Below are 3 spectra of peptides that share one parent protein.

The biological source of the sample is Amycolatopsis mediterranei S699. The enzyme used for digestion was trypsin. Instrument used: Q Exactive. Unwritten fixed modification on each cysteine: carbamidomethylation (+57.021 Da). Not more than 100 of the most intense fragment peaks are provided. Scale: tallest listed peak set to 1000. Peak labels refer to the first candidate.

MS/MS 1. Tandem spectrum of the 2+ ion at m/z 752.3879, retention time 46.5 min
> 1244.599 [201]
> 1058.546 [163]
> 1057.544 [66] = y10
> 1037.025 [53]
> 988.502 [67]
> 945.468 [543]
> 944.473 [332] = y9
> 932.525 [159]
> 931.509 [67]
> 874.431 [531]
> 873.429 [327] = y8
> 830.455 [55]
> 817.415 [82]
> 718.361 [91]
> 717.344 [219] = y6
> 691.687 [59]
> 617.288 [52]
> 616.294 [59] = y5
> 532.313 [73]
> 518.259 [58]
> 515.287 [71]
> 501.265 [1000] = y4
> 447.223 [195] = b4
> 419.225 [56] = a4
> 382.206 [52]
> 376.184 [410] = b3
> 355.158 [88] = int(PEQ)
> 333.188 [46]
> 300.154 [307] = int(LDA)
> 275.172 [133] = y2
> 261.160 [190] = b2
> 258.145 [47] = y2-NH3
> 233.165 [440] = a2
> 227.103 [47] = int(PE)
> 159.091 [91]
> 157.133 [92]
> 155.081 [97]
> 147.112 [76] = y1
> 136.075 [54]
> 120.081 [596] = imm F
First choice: FLDALAGVTDPEQK [firm, 99%]

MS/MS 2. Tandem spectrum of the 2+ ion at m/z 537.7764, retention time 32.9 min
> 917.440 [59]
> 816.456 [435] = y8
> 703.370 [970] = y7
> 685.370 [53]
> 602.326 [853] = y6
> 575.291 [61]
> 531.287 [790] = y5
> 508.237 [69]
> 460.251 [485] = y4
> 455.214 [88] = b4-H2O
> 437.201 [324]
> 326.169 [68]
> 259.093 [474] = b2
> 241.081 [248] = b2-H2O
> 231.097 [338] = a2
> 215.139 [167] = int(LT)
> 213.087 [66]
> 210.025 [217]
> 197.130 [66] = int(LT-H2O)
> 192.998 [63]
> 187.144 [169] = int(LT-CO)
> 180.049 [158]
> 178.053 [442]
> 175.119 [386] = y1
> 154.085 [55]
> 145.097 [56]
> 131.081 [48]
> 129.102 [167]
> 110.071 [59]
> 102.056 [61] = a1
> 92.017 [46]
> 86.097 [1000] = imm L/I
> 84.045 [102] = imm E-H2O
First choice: EELTAAGLDR [firm, 99%]

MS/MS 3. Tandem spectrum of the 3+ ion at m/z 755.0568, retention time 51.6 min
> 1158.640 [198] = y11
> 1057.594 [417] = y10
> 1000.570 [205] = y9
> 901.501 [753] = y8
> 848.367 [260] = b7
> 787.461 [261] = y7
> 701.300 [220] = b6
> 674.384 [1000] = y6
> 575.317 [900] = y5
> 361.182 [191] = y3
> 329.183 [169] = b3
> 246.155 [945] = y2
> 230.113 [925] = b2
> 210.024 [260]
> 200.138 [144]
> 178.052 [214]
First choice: TQVEQDFVSATGVNLVTIDAR [firm, 99%]

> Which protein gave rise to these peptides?
GMP synthase [glutamine-hydrolyzing] (guaA, A0A9R0NRH7).

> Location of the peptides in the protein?
TQVEQDFVSATGVNLVTIDAR (262-282), FLDALAGVTDPEQK (285-298), EELTAAGLDR (425-434).

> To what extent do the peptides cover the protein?
Residues covered: 45; residues in the protein: 518; coverage: 9%.